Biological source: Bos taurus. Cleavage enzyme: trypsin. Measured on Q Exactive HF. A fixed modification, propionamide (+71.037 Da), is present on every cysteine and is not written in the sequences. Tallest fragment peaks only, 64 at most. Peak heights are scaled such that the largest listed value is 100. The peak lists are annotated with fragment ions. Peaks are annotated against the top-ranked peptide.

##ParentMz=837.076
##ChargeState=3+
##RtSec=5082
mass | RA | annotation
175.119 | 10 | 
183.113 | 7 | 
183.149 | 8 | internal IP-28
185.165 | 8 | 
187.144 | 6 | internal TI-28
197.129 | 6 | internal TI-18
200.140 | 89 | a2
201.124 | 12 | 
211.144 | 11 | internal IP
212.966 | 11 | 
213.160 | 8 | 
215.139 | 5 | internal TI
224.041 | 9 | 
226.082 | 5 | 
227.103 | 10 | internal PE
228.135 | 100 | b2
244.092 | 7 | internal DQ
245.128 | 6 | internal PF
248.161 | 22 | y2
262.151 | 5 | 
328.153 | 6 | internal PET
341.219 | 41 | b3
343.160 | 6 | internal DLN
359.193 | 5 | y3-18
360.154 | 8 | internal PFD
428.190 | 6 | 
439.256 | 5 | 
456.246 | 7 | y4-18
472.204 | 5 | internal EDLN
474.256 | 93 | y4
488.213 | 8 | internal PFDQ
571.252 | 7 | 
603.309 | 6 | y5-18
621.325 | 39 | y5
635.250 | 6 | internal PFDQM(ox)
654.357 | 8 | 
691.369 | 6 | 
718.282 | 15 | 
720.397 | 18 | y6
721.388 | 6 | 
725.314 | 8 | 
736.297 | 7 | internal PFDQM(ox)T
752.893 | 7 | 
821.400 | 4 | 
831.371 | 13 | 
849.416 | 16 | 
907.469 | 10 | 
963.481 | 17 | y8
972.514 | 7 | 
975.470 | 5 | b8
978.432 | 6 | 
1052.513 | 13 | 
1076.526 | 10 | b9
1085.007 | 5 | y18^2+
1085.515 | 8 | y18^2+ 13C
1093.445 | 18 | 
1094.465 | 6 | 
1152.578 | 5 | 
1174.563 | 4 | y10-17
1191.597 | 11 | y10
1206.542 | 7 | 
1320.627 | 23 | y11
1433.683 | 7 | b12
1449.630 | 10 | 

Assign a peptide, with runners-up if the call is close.
NIIPFDQM(ox)TIEDLNEVFPETK
ID confidence: confident

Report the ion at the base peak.
The ion at m/z 228.135 is b2, corresponding to the first 2 residues (NI), charge 1+.